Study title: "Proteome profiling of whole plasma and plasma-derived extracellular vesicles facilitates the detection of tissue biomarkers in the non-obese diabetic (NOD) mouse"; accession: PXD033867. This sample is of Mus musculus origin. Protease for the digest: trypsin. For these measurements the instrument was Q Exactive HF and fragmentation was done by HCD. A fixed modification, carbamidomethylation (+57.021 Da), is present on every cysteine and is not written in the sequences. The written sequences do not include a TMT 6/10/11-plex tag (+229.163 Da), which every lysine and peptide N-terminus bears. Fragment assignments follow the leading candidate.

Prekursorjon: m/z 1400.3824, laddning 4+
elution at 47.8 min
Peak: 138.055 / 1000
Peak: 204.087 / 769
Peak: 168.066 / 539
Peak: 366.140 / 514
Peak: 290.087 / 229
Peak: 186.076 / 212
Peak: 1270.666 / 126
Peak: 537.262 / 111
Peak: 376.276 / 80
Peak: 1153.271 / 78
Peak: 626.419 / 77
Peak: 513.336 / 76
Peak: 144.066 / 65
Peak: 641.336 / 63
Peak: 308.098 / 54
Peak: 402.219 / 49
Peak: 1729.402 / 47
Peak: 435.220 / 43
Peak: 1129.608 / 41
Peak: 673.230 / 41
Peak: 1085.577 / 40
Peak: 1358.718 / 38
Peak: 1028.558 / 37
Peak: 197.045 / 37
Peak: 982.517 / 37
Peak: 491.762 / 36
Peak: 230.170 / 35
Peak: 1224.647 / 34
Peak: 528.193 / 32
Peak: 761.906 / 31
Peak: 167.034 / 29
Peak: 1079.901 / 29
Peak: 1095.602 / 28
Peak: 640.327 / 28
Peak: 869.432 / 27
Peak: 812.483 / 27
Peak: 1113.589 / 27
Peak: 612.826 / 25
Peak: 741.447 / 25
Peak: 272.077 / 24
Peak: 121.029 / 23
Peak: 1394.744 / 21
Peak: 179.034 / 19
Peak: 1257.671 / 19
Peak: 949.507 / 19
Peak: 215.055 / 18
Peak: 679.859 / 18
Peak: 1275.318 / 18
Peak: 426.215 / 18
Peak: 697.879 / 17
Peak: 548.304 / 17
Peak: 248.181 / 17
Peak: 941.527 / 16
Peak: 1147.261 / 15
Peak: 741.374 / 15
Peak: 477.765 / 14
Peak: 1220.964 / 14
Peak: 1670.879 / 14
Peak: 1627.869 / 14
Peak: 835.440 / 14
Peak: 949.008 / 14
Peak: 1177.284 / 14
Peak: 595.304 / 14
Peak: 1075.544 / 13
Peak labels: y1 +K 376.276, y2 +H 513.336, y3 +I 626.419, y4 +D 741.447, y5 +A 812.483, y6 +E 941.527, y7 +S 1028.558, y8 +T 1129.608, y9 +Q 1257.671, y10 +T 1358.718, y10^2 679.859, b2 +GD 402.219, b4 +TH 640.327, b5 +T 741.374, b6 +Q 869.432, b6^2 435.220, b7 +I 982.517, b7^2 491.762, b8 +L 1095.602, b8^2 548.304, b9 +E 1224.647, b9^2 612.826, b10^2 +G 641.336, b11 +L 1394.744, b11^2 697.879, b12^2 +Q 761.906, b13^2 +F 835.440, b15^2 +NL 949.008, b6-H2O^2 426.215, HexNAc fragment oxonium 138.055, HexNAc fragment oxonium 144.066, HexNAc-2H2O oxonium 168.066, HexNAc-H2O oxonium 186.076, HexNAc oxonium 204.087, NeuGc-H2O oxonium 290.087, NeuGc oxonium 308.098, HexHexNAc oxonium 366.140, Hex2HexNAc oxonium 528.193, Y0^3 1085.577, Y1^3 1153.271, Y2^3 1220.964, Y0^2 1627.869, Y1^2 1729.402, intact tag 230.170, b15^2 13C 949.507
Match: GDTHTQILEGLQFNLTQTSEADIHK, glycosylated (about 2342 Da of glycan, composition uncertain), taking the precursor as the M+2 isotope peak
Confidence: 0.90
Alternative assignments: none